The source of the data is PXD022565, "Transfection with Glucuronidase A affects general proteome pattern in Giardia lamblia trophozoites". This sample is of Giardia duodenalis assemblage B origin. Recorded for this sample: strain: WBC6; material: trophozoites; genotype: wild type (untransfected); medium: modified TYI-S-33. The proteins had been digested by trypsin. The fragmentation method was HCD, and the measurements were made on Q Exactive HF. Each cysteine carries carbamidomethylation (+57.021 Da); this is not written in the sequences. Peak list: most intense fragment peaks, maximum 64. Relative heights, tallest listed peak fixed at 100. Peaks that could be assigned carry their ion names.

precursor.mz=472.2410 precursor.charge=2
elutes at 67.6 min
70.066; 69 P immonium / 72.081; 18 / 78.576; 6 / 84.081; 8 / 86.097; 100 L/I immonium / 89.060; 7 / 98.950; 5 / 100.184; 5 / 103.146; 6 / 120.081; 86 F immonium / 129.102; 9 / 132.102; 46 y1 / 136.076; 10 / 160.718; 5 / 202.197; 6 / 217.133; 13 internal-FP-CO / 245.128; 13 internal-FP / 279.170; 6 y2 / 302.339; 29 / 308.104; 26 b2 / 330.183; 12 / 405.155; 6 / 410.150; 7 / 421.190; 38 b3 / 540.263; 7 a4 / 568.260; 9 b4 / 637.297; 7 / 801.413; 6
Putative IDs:
1) FCIFPFL [99%]
Calculated monoisotopic mass: 942.4673 Da; Bond coverage: 5 of 6; Observed mass: 942.467 Da; Order not shown by the fragments: F1-C2